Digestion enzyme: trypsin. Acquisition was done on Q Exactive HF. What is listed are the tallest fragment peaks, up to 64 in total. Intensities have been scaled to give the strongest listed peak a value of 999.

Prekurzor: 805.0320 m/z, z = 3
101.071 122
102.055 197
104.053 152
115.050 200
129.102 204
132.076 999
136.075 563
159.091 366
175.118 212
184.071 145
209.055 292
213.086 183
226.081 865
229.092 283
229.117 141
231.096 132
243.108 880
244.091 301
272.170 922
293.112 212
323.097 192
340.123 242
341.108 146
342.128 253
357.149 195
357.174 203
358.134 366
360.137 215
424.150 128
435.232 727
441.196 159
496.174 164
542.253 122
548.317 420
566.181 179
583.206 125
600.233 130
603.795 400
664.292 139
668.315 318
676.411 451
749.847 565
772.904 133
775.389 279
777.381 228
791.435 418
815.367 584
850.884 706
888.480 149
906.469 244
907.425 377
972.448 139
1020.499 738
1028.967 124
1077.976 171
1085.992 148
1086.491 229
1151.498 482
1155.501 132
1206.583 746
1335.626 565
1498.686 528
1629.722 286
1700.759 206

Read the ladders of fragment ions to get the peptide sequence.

The precursor sits at m/z 805.0320 with charge 3+, so the neutral mass is 2412.074 Da.

Beginning at water plus a proton (19.018), read the y ions from the C-terminus:
y1 175.118: +156.100 = R
y2 272.170: +97.052 = P
y3 435.232: +163.062 = Y
y4 548.317: +113.085 = L/I
y5 676.411: +128.094 = K
y6 791.435: +115.024 = D
y7 906.469: +115.034 = D
y8 1020.499: +114.030 = N
y9 1206.583: +186.084 = W
y10 1335.626: +129.043 = E
y11 1498.686: +163.060 = Y
y12 1629.722: +131.036 = M
y13 1700.759: +71.037 = A
The last y ion falls 712.32 short of MH+, which corresponds to an open gap

The b ladder begins at 1.007 (a proton) and is read from the N-terminus:
b2 243.108: +242.101 = possibly N + Q (order not shown)
b3 357.149: +114.041 = N
b5 600.233: +243.084 = possibly D + Q, or E + N, or G + W (order not shown)

Between the cleavages of b 600.233 and y 1700.759, by the precursor mass: 113.10 = L/I

From these steps alone: {242.101}N{243.084}LAMYEWNDDKLYPR. I and L are not distinguished.

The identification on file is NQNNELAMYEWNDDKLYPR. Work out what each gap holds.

242.101: NQ, 242.102 by calculation
243.084: NE, 243.086 by calculation
The peptide's calculated mass is 2412.080 Da.

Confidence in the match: near certain, 99%
Annotated peaks: 101.071 [immonium Q], 102.055 [immonium E], 104.053 [immonium M], 136.075 [immonium Y], 159.091 [immonium W], 175.118 [y1], 226.081 [b2-NH3], 229.092 [internal NN], 243.108 [b2], 244.091 [internal NE], 272.170 [y2], 293.112 [internal YE], 340.123 [b3-NH3], 357.149 [b3], 357.174 [internal NEL], 358.134 [internal NNE], 424.150 [internal MYE], 435.232 [y3], 548.317 [y4], 583.206 [b5-NH3], 600.233 [b5], 603.795 [y9++], 668.315 [y10++], 676.411 [y5], 749.847 [y11++], 791.435 [y6], 815.367 [y12++], 850.884 [y13++], 906.469 [y7], 907.425 [y14++], 1020.499 [y8], 1028.967 [y16++], 1085.992 [y17++], 1086.491 [y17++ 13C], 1206.583 [y9], 1335.626 [y10], 1498.686 [y11], 1629.722 [y12], 1700.759 [y13]